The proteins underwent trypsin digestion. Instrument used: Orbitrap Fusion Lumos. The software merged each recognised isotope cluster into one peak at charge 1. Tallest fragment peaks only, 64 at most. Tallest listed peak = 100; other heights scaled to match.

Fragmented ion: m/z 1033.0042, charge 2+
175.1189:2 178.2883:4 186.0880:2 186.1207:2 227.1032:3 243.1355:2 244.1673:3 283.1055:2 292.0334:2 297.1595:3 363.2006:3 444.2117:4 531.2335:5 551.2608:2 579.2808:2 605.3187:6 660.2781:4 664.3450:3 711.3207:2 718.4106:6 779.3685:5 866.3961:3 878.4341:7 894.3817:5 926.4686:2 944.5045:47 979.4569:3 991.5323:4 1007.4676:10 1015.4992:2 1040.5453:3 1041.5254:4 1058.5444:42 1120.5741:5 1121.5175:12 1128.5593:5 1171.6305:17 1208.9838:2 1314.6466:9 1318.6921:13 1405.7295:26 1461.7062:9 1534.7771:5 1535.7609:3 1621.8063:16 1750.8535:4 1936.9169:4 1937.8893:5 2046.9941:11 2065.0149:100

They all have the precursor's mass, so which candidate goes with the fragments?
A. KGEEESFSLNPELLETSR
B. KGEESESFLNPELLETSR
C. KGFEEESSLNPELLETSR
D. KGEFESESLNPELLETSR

B fits best. Counting the matched b and y ions gives 17 for A, 20 for B, 12 for C and 13 for D.

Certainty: 99%
Explained peaks: y1 at 175.1189; b2 at 186.1207; internal PE at 227.1032; internal EL at 243.1355; b3-H2O at 297.1595; y3 at 363.2006; b4 at 444.2117; b5 at 531.2335; y5 at 605.3187; b6 at 660.2781; y6 at 718.4106; b8 at 894.3817; y8 at 944.5045; b9 at 1007.4676; y9-H2O at 1040.5453; y9-NH3 at 1041.5254; y9 at 1058.5444; b10 at 1121.5175; y10 at 1171.6305; y11 at 1318.6921; y12 at 1405.7295; y13 at 1534.7771; y14 at 1621.8063; y15 at 1750.8535; y17 at 1936.9169; parent at 2065.0149